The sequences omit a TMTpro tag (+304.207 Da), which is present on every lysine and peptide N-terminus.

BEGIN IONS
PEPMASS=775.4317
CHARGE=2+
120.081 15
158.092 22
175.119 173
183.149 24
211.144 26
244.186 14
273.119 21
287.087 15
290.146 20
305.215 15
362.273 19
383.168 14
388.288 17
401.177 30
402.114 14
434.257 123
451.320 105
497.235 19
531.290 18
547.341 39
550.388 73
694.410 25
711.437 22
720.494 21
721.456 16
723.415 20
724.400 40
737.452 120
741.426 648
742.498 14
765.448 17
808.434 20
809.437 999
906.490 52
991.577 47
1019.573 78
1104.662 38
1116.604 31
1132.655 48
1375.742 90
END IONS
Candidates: unassigned
Observed mass: 1548.849 Da

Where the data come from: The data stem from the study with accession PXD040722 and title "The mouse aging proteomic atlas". Source species: Mus musculus. Enzyme: trypsin. Instrument = Orbitrap Fusion Lumos.